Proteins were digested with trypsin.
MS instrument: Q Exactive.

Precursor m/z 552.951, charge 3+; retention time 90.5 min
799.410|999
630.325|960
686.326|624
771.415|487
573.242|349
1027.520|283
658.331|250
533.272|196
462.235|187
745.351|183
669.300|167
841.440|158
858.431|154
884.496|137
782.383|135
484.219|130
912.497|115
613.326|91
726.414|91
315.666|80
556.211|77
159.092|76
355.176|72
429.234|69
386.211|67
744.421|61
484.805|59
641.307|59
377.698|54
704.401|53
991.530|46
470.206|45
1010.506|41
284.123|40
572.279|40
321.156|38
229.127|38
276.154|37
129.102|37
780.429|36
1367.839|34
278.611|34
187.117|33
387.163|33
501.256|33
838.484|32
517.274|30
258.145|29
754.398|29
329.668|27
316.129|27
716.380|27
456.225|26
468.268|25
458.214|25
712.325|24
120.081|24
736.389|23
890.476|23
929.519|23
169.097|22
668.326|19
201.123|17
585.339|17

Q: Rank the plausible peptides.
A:
1. WDRDLLLDPAWEK 99%

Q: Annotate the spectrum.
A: b6 at 799.410 | y5 at 630.325 | b5 at 686.326 | a6 at 771.415 | b4 at 573.242 | b8 at 1027.520 | a5 at 658.331 | y4 at 533.272 | y3 at 462.235 | y6 at 745.351 | b5-NH3 at 669.300 | y7 at 858.431 | a7 at 884.496 | b6-NH3 at 782.383 | int. PAWE at 484.219 | b7 at 912.497 | y5++ at 315.666 | b4-NH3 at 556.211 | Imm-W at 159.092 | int. PAW at 355.176 | int. DPAW at 470.206 | int. DPA at 284.123 | y2 at 276.154 | y1-H2O at 129.102 | b4-NH3++ at 278.611 | int. DRD at 387.163 | y2-H2O at 258.145 | int. WE at 316.129 | b3 at 458.214 | int. PA at 169.097